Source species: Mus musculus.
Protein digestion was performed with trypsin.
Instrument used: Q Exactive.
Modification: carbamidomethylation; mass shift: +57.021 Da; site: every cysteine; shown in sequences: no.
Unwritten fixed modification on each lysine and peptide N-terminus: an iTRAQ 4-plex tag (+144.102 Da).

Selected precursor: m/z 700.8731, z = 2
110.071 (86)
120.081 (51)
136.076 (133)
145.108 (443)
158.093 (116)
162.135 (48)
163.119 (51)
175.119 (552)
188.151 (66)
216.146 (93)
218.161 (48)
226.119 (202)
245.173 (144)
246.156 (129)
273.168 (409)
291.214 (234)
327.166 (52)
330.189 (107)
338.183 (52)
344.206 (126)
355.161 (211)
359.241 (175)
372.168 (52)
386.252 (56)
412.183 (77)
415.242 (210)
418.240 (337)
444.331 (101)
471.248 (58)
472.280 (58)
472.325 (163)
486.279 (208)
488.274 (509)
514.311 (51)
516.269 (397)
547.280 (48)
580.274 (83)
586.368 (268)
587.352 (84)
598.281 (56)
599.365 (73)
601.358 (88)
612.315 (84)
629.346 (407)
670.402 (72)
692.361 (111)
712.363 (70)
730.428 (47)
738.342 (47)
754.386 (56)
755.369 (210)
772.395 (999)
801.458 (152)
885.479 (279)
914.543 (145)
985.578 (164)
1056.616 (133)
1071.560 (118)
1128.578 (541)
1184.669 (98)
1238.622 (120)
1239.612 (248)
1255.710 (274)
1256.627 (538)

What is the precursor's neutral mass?
The neutral mass is 1399.732 Da, from (m/z − 1.00728) × 2.

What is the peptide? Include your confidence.
1. QGWLPQEGSVR - very strong, 99%

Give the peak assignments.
{"whole tag": 145.108, "y1-NH3": 158.093, "y1": 175.119, "internal PQ": 226.119, "a1": 245.173, "b1": 273.168, "b2": 330.189, "internal PQE": 355.161, "internal PQEG": 412.183, "y4": 418.240, "a3": 488.274, "b3": 516.269, "y5": 547.280, "internal PQEGSV": 598.281, "parent-NH3^2+": 692.361, "y7-H2O": 754.386, "y7-NH3": 755.369, "y7": 772.395, "y8": 885.479, "y9": 1071.560, "y10": 1128.578}

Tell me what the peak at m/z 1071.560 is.
The identity of the m/z 1071.560 peak is y9: the last 9 residues (WLPQEGSVR), charge 1+.

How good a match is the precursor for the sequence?
Theoretical m/z = 700.8738, thus error = -1.0 ppm.